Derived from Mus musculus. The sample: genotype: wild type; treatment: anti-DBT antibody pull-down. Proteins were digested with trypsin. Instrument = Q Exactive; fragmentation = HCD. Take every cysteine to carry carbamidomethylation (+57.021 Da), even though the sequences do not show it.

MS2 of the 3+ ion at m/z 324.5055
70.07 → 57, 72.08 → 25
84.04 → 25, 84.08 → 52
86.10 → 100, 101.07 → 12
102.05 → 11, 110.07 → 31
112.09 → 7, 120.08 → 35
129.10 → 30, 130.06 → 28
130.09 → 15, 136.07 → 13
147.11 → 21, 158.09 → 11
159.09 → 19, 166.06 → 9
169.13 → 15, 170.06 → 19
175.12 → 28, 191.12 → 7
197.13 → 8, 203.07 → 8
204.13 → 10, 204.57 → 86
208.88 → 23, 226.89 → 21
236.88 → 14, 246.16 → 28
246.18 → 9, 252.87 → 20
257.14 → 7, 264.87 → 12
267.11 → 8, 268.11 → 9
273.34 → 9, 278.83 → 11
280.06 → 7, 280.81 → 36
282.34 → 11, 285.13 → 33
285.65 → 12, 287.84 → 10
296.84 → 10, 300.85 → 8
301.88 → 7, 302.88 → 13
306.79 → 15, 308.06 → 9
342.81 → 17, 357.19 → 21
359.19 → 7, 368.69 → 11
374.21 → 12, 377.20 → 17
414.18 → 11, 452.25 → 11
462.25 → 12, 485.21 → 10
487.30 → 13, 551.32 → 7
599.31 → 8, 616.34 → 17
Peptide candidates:
1. AFHEIQAR (99%)
Mods: none
Calculated monoisotopic mass: 970.4985 Da
Precursor mass error: -3.9 ppm
Bond coverage: 6 of 7
Protein match: Ribosome assembly protein METTL17, mitochondrial (Mettl17, Q3U2U7)
Protein positions: 174-181
Precursor neutral mass: 970.495 Da
Order not shown by the fragments: A1-F2
Fragment assignments: 84.04 -> immonium E-H2O | 86.10 -> immonium L/I | 101.07 -> immonium Q | 102.05 -> immonium E | 110.07 -> immonium H | 112.09 -> immonium R-NH3 | 120.08 -> immonium F | 158.09 -> y1-NH3+ | 175.12 -> y1+ | 191.12 -> a2+ | 246.16 -> y2+ | 357.19 -> y3-NH3+ | 368.69 -> y6-NH3++ | 374.21 -> y3+ | 377.20 -> y6++ | 414.18 -> internal-FHE | 485.21 -> b4+ | 487.30 -> y4+ | 599.31 -> y5-NH3+ | 616.34 -> y5+